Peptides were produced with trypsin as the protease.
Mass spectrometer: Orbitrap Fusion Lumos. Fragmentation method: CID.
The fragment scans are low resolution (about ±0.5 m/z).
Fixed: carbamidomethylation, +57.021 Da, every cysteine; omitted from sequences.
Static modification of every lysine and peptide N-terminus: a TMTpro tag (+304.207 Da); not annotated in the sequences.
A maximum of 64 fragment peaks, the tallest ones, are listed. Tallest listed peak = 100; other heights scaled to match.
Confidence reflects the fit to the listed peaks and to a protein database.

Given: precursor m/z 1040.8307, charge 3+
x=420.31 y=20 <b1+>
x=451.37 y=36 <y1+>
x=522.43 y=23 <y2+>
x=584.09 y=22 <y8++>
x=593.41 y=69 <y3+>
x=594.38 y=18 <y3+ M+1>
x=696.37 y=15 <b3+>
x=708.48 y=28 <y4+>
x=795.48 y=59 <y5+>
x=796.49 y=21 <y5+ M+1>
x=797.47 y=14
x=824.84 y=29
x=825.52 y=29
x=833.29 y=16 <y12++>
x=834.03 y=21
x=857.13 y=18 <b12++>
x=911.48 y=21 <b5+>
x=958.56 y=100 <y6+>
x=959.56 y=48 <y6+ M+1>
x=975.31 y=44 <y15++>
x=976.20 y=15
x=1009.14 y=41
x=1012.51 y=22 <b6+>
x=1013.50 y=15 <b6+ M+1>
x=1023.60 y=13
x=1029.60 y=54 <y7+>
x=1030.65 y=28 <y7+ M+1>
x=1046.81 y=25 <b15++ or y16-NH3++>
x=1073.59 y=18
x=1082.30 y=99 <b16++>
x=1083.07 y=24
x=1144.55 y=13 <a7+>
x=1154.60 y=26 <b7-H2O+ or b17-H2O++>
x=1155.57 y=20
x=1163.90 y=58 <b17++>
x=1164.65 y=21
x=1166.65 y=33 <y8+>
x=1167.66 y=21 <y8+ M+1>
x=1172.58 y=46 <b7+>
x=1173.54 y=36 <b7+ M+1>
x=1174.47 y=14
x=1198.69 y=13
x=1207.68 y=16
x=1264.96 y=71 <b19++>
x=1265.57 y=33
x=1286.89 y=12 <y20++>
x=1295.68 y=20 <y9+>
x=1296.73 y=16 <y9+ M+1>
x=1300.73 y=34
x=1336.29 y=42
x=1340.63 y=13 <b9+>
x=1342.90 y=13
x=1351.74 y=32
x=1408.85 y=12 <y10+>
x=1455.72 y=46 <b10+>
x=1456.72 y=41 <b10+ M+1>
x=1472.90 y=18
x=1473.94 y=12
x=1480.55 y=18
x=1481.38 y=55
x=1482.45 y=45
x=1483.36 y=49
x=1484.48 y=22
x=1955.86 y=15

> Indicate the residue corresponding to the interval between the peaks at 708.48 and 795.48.
They sit 87.00 apart, and that matches serine (S) (residue mass 87.03).

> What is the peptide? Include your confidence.
DEFTNTCPADQEIEHAYSDAAK - near certain